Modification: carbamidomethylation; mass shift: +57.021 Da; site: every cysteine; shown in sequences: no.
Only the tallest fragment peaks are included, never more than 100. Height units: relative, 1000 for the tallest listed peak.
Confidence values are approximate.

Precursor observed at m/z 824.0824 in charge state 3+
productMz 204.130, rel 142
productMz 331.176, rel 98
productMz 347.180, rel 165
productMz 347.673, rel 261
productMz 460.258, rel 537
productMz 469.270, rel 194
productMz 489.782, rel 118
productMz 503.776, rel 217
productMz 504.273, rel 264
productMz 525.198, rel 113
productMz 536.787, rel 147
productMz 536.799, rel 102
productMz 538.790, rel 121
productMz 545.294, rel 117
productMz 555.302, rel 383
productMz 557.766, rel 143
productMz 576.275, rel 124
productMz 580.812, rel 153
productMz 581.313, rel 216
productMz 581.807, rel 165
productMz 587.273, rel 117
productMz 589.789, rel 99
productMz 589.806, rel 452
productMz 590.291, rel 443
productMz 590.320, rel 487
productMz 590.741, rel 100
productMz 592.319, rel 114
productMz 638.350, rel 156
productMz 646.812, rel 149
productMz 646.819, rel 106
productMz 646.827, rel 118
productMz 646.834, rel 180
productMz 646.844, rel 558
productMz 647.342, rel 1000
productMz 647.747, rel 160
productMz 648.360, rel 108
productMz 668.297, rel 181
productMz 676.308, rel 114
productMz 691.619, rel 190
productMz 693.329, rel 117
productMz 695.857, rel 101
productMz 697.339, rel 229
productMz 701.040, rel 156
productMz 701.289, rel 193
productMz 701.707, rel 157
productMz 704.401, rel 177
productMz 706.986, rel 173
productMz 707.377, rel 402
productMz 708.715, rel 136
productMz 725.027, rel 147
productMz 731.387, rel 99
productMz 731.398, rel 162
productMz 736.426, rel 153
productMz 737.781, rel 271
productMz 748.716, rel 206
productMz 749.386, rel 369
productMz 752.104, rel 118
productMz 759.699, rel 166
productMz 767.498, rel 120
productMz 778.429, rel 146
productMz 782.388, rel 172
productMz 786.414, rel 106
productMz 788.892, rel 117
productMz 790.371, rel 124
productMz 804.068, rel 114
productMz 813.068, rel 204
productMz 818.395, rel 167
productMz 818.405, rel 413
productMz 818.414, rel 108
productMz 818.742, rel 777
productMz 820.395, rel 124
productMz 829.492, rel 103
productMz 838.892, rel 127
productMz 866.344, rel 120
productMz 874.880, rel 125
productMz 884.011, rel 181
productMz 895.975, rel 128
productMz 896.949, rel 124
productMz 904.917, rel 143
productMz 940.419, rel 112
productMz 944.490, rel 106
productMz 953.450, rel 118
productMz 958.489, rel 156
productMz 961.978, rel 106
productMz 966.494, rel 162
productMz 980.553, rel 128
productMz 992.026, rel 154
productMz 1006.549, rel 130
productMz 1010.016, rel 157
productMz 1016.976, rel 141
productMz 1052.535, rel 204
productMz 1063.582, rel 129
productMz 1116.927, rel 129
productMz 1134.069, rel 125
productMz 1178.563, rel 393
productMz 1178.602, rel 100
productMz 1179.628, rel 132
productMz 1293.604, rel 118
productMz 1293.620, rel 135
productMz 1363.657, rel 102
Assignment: NRGEVHILSTANPAGEQLESYGK [0.99]
Mods: none | Explained intensity: 27% | Cleavages seen: 11 of 22 | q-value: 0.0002 | Measured neutral mass: 2469.225 Da
Peak labels: {"b6++": 347.180, "b8++": 460.258, "b9++": 503.776, "b9++ isotope": 504.273, "b10-H2O++": 545.294, "b11-H2O++": 580.812, "b11-NH3++": 581.313, "y11++": 589.789, "b11++": 589.806, "y12++": 646.812, "b12++": 646.834, "b6-NH3+": 676.308, "parent-NH3+++": 818.405, "parent-NH3+++ isotope": 818.742, "b18++": 944.490, "y8+": 953.450, "b9+": 1006.549, "b20++": 1052.535, "b21++": 1134.069, "y11+": 1178.563, "y22++": 1178.602, "y13+": 1363.657}

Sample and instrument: This sample is of Candidatus Lokiarchaeum ossiferum origin. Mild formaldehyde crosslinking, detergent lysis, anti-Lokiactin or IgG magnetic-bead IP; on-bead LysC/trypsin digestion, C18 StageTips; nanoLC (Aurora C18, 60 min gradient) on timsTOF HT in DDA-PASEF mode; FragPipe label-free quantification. Sample details: material: formaldehyde-crosslinked cell lysate; treatment: IgG beads (control); extract: immunoprecipitation, on-bead digest. Proteins were proteolysed with trypsin. Measured on timsTOF HT.